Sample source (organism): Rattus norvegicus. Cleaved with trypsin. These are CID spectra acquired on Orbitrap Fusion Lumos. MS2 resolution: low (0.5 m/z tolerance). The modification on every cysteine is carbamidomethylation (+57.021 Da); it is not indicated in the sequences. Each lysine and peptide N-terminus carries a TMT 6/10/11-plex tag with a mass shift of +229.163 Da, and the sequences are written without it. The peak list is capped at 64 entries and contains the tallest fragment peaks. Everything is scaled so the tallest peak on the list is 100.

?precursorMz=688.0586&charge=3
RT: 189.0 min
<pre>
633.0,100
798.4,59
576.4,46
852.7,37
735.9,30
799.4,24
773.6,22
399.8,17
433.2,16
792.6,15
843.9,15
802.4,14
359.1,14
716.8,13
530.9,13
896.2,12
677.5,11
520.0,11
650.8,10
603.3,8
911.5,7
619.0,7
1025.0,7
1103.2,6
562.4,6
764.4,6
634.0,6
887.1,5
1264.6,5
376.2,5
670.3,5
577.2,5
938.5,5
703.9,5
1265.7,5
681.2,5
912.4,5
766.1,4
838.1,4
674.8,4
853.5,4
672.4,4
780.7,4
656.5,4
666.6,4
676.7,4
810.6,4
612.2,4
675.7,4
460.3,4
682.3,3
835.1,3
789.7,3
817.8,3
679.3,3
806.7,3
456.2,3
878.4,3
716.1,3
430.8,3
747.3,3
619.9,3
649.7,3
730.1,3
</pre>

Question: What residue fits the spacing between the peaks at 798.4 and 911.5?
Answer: Spacing 113.1 -> leucine or isoleucine (L/I), residue mass 113.1.

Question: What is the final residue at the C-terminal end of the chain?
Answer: Arginine, i.e. R.

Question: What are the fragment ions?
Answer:
y3: 359.1
y4: 460.3
y7: 798.4
y7²⁺: 399.8
y8: 911.5
y8²⁺: 456.2
b6: 878.4
b7²⁺: 520.0
b8²⁺: 576.4
b9: 1264.6
b9²⁺: 633.0
b12²⁺: 802.4
b13²⁺: 852.7
b14²⁺: 896.2
b13-H2O²⁺ or b13-NH3²⁺: 843.9
y7+i: 799.4
y8+i: 912.4
b9+i: 1265.7

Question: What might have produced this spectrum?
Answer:
#1 HPSILTCLLPQLTSPR	99%

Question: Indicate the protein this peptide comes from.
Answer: Cullin-associated NEDD8-dissociated protein 1 (Cand1, P97536), residues 173 to 188.

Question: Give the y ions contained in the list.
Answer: y3, y4, y7 and y8.